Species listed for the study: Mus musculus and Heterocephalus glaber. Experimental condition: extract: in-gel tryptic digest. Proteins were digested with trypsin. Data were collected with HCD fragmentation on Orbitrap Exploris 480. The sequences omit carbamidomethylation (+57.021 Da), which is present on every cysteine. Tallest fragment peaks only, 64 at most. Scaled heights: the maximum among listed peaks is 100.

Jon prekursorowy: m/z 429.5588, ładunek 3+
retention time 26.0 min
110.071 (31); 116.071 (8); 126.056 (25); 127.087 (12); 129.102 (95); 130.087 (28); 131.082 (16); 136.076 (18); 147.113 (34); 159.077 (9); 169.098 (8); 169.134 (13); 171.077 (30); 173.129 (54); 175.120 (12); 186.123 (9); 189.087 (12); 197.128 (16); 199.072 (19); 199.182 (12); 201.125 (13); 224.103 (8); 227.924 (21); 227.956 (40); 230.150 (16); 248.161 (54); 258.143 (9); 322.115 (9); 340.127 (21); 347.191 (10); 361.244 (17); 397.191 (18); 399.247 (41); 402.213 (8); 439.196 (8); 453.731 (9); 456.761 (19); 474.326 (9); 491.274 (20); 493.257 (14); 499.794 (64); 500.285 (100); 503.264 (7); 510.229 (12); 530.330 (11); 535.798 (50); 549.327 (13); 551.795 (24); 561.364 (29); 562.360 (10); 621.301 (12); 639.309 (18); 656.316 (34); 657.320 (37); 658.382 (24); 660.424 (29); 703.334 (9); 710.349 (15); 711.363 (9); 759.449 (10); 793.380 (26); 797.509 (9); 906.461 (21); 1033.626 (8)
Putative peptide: ESASDHVSLITK [99%]
PTMs: none
Calculated monoisotopic mass: 1285.6514 Da
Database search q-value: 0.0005
Source protein: Pentraxin family member (Apcs, G5BWM2)
Species: Heterocephalus glaber
Observed mass: 1285.655 Da
Residues whose order the peaks leave open: E1-S2
Peaks accounted for:
110.071 (31) imm H; 116.071 (8) y2-NH3++; 126.056 (25) n/a; 127.087 (12) n/a; 129.102 (95) y1-H2O+; 130.087 (28) y1-NH3+; 131.082 (16) n/a; 136.076 (18) n/a; 147.113 (34) y1+; 159.077 (9) n/a; 169.098 (8) n/a; 169.134 (13) n/a; 171.077 (30) n/a; 173.129 (54) n/a; 175.120 (12) n/a; 186.123 (9) n/a; 189.087 (12) a2+; 197.128 (16) n/a; 199.072 (19) b2-H2O+; 199.182 (12) n/a; 201.125 (13) n/a; 224.103 (8) n/a; 227.924 (21) n/a; 227.956 (40) n/a; 230.150 (16) y2-H2O+; 248.161 (54) y2+; 258.143 (9) n/a; 322.115 (9) int. SDH-H2O; 340.127 (21) int. SDH; 347.191 (10) n/a; 361.244 (17) y3+; 397.191 (18) n/a; 399.247 (41) y7++; 402.213 (8) n/a; 439.196 (8) int. SDHV; 453.731 (9) n/a; 456.761 (19) y8++; 474.326 (9) y4+; 491.274 (20) y9-H2O++; 493.257 (14) n/a; 499.794 (64) n/a; 500.285 (100) y9++; 503.264 (7) n/a; 510.229 (12) n/a; 530.330 (11) n/a; 535.798 (50) y10++; 549.327 (13) n/a; 551.795 (24) n/a; 561.364 (29) y5+; 562.360 (10) n/a; 621.301 (12) n/a; 639.309 (18) n/a; 656.316 (34) n/a; 657.320 (37) n/a; 658.382 (24) n/a; 660.424 (29) y6+; 703.334 (9) n/a; 710.349 (15) n/a; 711.363 (9) n/a; 759.449 (10) n/a; 793.380 (26) n/a; 797.509 (9) n/a; 906.461 (21) n/a; 1033.626 (8) n/a